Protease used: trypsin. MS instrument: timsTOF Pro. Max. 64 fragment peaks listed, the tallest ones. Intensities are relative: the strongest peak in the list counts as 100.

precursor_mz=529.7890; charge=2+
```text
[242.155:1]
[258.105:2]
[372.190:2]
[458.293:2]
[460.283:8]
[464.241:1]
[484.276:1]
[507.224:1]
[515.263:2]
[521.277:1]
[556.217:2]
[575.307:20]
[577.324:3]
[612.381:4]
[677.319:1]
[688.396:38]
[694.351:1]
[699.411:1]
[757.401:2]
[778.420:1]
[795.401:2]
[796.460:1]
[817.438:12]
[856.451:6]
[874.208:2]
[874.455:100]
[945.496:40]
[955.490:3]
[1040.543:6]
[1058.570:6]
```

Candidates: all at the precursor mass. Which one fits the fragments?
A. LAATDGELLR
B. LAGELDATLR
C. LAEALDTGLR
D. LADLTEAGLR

Candidate B: LAGELDATLR.

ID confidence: confident
Annotated peaks: 874.46 (y8), 945.50 (y9), 688.40 (y6), 575.31 (y5), 817.44 (y7), 460.28 (y4), 856.45 (y8-H2O), 258.11 (internal AGE), 464.24 (y9-H2O^2+), 521.28 (precursor-NH3^2+), 484.28 (b5)